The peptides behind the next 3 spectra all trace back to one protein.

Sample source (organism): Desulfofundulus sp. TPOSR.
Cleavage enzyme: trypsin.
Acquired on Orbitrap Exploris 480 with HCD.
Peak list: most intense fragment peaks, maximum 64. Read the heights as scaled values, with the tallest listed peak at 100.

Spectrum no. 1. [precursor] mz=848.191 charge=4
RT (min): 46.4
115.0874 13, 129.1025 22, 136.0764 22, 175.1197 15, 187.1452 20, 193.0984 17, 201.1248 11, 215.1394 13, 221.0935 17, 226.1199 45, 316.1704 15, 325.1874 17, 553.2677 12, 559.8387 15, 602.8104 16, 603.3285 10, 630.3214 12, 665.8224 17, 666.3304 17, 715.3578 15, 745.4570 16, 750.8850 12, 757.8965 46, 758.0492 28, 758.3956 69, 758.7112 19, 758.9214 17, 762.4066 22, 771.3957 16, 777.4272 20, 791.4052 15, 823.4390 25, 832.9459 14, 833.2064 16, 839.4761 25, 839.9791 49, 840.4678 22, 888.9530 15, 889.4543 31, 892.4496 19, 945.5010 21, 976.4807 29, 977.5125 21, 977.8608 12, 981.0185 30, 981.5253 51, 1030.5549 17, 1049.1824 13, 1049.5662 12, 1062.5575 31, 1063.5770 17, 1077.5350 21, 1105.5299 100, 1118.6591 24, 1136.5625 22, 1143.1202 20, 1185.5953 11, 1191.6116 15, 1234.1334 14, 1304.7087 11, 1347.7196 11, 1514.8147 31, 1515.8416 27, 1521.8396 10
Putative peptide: TLQREYGQEPQVAIMMPILEGLDGVQKMSK
P(correct): 99%
Assigned peaks: 777.43: y7; 892.45: y8; 1062.56: y10; 1191.61: y11; 1304.71: y12; 1514.81: y14; 823.44: y15^2; 888.95: y16^2; 945.50: y17^2; 981.02: y18^2; 1030.55: y19^2; 1143.12: y21^2; 762.41: y21^3; 215.14: b2; 791.41: b6; 976.48: b8; 1105.53: b9; 553.27: b9^2; 665.82: b11^2; 715.36: b12^2; 750.89: b13^2; 129.10: y1-H2O; 603.33: y5-H2O; 325.19: b3-H2O; 187.15: a2; 1077.54: a9; 316.17: int. AIM; 136.08: imm. Y; 666.33: b11^2 isotope; 889.45: y16^2 isotope; 981.53: y18^2 isotope

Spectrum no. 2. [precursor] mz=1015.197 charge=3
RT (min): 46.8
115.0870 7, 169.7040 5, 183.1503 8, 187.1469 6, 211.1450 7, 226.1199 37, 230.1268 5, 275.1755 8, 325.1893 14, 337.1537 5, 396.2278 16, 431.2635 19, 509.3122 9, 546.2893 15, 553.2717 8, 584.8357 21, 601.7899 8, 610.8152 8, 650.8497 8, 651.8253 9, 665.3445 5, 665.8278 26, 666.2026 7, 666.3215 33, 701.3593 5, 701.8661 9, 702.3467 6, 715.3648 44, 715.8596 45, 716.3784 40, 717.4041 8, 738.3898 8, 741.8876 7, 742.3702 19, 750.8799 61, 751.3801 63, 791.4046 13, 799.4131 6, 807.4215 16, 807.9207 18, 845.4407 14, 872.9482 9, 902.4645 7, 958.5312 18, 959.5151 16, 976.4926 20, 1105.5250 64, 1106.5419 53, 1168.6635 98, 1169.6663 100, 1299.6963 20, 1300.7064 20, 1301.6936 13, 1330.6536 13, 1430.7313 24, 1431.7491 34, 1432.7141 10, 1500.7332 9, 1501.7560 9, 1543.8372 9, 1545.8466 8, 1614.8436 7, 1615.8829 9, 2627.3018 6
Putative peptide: TLQREYGQEPQVAIMMPILEGLDGVQK
P(correct): 99%
Assigned peaks: 275.18: y2; 431.26: y4; 546.29: y5; 845.44: y8; 958.53: y9; 1168.66: y11; 584.84: y11^2; 1299.70: y12; 1430.73: y13; 715.86: y13^2; 1543.84: y14; 1614.84: y15; 807.92: y15^2; 791.40: b6; 976.49: b8; 1105.53: b9; 553.27: b9^2; 601.79: b10^2; 1330.65: b11; 665.83: b11^2; 715.36: b12^2; 1500.73: b13; 750.88: b13^2; 807.42: b14^2; 872.95: b15^2; 799.41: y15-NH3^2; 325.19: b3-H2O; 741.89: b13-H2O^2; 742.37: b13-NH3^2; 187.15: a2; 183.15: int. PI-CO; 211.15: int. PI; 226.12: int. PQ; 396.23: int. PQVA; 509.31: int. PQVAI; 751.38: b13^2 isotope; 1169.67: y11 isotope; 1300.71: y12 isotope

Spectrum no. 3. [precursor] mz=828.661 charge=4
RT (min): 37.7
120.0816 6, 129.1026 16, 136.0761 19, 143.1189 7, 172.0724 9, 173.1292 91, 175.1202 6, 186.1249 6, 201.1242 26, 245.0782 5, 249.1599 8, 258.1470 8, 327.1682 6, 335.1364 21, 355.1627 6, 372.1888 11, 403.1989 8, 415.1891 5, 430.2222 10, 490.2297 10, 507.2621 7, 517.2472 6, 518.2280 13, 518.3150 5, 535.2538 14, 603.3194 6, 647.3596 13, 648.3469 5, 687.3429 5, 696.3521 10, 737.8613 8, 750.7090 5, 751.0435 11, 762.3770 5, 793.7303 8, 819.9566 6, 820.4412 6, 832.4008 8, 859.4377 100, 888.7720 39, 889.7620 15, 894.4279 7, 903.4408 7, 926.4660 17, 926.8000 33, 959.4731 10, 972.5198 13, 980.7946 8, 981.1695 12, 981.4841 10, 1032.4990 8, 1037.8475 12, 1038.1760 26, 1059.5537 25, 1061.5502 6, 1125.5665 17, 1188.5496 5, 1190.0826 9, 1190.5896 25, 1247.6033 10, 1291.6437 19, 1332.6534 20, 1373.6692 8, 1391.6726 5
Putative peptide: SLGNYIGIDEPPREMYGKTMSLPDELMVR
P(correct): 99%
Assigned peaks: 175.12: y1; 518.32: y4; 647.36: y5; 762.38: y6; 859.44: y7; 430.22: y7^2; 972.52: y8; 1059.55: y9; 1190.59: y10; 1291.64: y11; 1125.57: y19^2; 750.71: y19^3; 1190.08: y20^2; 793.73: y20^3; 1247.60: y21^2; 1332.65: y23^2; 888.77: y23^3; 926.47: y24^3; 1037.85: y27^3; 201.12: b2; 258.15: b3; 372.19: b4; 535.25: b5; 648.35: b6; 355.16: b4-NH3; 517.25: b5-H2O; 518.23: b5-NH3; 687.34: b7-H2O; 173.13: a2; 507.26: a5; 172.07: int. GN; 186.12: int. GK; 245.08: int. DE; 335.14: int. GNY; 136.08: imm. Y; 751.04: y19^3 isotope; 926.80: y24^3 isotope; 1038.18: y27^3 isotope

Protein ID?
Tyrosine--tRNA ligase (tyrS, A0A1M6F513, Desulfofundulus thermosubterraneus).

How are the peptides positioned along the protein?
TLQREYGQEPQVAIMMPILEGLDGVQK (204-230), TLQREYGQEPQVAIMMPILEGLDGVQKMSK (204-233), SLGNYIGIDEPPREMYGKTMSLPDELMVR (234-262).

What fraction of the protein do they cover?
14%, that is 59 of 408 residues.